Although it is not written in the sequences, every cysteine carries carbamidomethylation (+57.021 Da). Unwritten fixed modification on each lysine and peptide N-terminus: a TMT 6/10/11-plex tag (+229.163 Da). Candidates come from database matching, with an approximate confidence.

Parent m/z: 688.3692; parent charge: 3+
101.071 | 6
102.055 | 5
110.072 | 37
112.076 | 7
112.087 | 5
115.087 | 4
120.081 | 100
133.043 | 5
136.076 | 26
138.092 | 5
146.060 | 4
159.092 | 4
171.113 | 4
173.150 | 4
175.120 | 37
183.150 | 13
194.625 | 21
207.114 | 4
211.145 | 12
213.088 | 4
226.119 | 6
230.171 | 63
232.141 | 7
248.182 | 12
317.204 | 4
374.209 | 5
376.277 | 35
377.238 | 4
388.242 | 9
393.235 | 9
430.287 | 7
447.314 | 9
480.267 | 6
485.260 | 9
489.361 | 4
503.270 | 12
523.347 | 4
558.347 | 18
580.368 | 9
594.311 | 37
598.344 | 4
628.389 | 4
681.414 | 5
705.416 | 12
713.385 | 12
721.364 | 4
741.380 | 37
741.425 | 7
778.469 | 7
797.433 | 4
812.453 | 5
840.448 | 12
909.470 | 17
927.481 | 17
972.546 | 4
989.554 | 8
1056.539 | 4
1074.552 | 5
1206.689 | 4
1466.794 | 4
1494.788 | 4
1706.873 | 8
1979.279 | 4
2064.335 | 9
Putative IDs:
1. YSNFVSFPLYLN(deam)GRR, 80%
Fragment annotation:
101.071 | 6 n/a
102.055 | 5 n/a
110.072 | 37 n/a
112.076 | 7 n/a
112.087 | 5 Imm-R-NH3
115.087 | 4 n/a
120.081 | 100 Imm-F
133.043 | 5 n/a
136.076 | 26 Imm-Y
138.092 | 5 n/a
146.060 | 4 n/a
159.092 | 4 n/a
171.113 | 4 n/a
173.150 | 4 n/a
175.120 | 37 y1
183.150 | 13 PL-CO internal
194.625 | 21 y3++
207.114 | 4 n/a
211.145 | 12 PL internal
213.088 | 4 n/a
226.119 | 6 n/a
230.171 | 63 cleaved tag
232.141 | 7 n/a
248.182 | 12 n/a
317.204 | 4 n/a
374.209 | 5 PLY internal
376.277 | 35 n/a
377.238 | 4 n/a
388.242 | 9 y3
393.235 | 9 b1
430.287 | 7 n/a
447.314 | 9 n/a
480.267 | 6 b2
485.260 | 9 y4-H2O
489.361 | 4 n/a
503.270 | 12 y4
523.347 | 4 n/a
558.347 | 18 n/a
580.368 | 9 n/a
594.311 | 37 b3
598.344 | 4 n/a
628.389 | 4 n/a
681.414 | 5 n/a
705.416 | 12 n/a
713.385 | 12 a4
721.364 | 4 n/a
741.380 | 37 b4
741.425 | 7 n/a
778.469 | 7 n/a
797.433 | 4 n/a
812.453 | 5 a5
840.448 | 12 b5
909.470 | 17 b6-H2O
927.481 | 17 b6
972.546 | 4 n/a
989.554 | 8 y8
1056.539 | 4 b7-H2O
1074.552 | 5 b7
1206.689 | 4 n/a
1466.794 | 4 n/a
1494.788 | 4 n/a
1706.873 | 8 n/a
1979.279 | 4 n/a
2064.335 | 9 n/a

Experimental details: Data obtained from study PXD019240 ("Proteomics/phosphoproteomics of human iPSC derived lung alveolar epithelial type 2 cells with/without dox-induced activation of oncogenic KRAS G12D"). The sample was prepared from Homo sapiens. Conditions of this sample: strain: iPSC line with NKX2-1 GFP and SFTPC tdTomato reporters; material: iPSC-derived alveolar epithelial type 2 cells; genotype: doxycycline-inducible KRAS G12D in AAVS1; extract: whole proteome; tmt mix: doxycycline vs vehicle. Protease used: trypsin. Note that the instrument was Q Exactive HF-X. Note that fragments of known charge are reported as if singly charged.